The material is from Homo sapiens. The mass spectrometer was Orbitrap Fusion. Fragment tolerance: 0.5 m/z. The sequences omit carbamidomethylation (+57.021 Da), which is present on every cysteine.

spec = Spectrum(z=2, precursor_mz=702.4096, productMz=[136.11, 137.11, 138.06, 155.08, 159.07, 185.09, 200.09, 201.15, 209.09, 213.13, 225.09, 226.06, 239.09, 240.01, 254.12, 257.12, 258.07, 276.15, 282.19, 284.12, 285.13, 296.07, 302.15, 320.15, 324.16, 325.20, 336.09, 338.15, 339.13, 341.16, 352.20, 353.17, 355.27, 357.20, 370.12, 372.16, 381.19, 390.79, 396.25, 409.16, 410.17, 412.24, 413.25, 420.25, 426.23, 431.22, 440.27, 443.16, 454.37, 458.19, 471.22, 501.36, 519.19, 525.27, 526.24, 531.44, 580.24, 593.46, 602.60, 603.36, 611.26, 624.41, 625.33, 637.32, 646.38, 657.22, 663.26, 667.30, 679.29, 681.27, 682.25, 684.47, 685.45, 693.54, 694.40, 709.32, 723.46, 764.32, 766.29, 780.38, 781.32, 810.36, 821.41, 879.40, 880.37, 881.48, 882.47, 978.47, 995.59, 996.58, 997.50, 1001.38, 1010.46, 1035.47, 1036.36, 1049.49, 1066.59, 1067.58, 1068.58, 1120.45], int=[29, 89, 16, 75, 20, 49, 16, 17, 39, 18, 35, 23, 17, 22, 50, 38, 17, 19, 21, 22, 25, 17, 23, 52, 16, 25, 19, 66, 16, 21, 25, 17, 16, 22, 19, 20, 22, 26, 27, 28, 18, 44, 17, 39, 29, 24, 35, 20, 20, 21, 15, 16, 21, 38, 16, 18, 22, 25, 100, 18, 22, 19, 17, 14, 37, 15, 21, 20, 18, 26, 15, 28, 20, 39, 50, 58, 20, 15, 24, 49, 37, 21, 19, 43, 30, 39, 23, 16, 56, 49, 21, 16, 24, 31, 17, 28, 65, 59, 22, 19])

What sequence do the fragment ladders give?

The precursor at m/z 702.4096, charge 2+, has a neutral mass of 1402.805 Da.

The y-ion series, read from the C-terminus, with a start of 19.018 (water plus a proton):
y ion 155.08: +136.06 = a gap of unknown composition
y ion 254.12: +99.04 = V
y ion 325.20: +71.08 = A
y ion 412.24: +87.04 = S
y ion 525.27: +113.03 = L/I
y ion 624.41: +99.14 = V
y ion 723.46: +99.05 = V
y ion 881.48: +158.02 = a mass that would fit A + S, or G + T
y ion 995.59: +114.11 = N
y ion 1066.59: +71.00 = A
Gap from the last y ion to MH+: 337.22 = a gap of unknown composition

b ions read from the N-terminal end; the starting point is a proton (1.007):
b2 201.15: +200.14 = a mass that would fit A + E, or L/I + S, or T + V
b3 338.15: +137.00 = H
b4 409.16: +71.01 = A
b ion 681.27: +272.11 = a gap of unknown composition
b ion 780.38: +99.11 = V
b ion 879.40: +99.02 = V

These singly charged ions give only part of the sequence: [gap 200.14]HAN[gap 158.02]VVLSAV[gap 136.06]. L = Leu or Ile.

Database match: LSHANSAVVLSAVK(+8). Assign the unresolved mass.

Gap 200.14 -> LS (200.116)
Gap 158.02 -> SA (158.069)
Gap 136.06 -> K(+8) (136.109)
Calculated mass 1402.802 Da; observed 1402.805 Da.

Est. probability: 0.99
Peak identities:
137.11 y1-18
155.08 y1
201.15 b2
254.12 y2
320.15 b3-18
325.20 y3
338.15 b3
381.19 a4
409.16 b4
412.24 y4
413.25 y4 isotope
440.27 b9(2+)
525.27 y5
526.24 y5 isotope
602.60 y12(2+)
624.41 y6
663.26 b7-18
681.27 b7
693.54 precursor-18(2+)
723.46 y7
780.38 b8
879.40 b9
880.37 b9 isotope
881.48 y9
882.47 y9 isotope
995.59 y10
1066.59 y11